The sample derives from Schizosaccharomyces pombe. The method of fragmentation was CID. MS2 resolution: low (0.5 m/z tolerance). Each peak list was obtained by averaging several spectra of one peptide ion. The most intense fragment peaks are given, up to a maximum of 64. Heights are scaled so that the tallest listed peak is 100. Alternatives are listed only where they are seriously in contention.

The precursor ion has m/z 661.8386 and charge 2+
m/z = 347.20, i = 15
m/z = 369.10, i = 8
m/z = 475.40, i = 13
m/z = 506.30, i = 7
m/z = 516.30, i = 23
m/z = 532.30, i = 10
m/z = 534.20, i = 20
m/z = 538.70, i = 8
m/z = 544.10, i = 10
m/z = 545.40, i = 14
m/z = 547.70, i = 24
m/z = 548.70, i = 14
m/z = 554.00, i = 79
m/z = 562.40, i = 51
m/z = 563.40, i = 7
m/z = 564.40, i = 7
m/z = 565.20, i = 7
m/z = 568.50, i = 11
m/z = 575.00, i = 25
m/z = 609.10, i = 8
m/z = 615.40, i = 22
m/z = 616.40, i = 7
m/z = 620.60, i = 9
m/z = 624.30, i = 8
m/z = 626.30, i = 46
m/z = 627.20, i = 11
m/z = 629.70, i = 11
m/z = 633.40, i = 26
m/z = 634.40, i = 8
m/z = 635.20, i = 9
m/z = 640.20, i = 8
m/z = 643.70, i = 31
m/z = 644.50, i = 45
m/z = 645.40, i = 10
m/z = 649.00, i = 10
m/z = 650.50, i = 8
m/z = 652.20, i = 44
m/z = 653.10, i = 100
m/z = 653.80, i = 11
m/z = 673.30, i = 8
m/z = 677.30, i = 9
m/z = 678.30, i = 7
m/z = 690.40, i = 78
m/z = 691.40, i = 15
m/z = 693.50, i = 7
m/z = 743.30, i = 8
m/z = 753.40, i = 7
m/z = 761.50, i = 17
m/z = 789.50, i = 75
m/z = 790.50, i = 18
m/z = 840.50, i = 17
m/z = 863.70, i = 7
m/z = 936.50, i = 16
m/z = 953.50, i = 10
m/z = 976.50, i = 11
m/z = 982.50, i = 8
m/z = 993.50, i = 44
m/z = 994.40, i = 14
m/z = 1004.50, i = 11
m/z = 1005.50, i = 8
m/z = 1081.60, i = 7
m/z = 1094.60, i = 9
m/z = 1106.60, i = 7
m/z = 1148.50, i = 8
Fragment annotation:
347.20: y3
369.10: b4-H2O
475.40: y4
506.30: a5
516.30: b5-H2O
534.20: b5
554.00: y10++
562.40: y5
563.40: y5 M+1
615.40: b6-H2O
616.40: b6-H2O M+1
633.40: b6
634.40: b6 M+1
653.10: precursor-H2O++
673.30: y6-NH3
690.40: y6
691.40: y6 M+1
743.30: b7-H2O
761.50: b7
789.50: y7
790.50: y7 M+1
936.50: y8
976.50: b9
993.50: y9
994.40: y9 M+1
1106.60: y10
1148.50: b11
Interpretation: SELGFVQSQTAR (confident, 99%)
Mods: none | Chemical formula: C56H91N17O20 | Theoretical neutral mass: 1321.6626 Da | Share of listed intensity explained: 58% | Cleavages seen: 9 of 11 | Taxon: Schizosaccharomyces pombe | Stretches of unproven order: S1-E2, T10-A11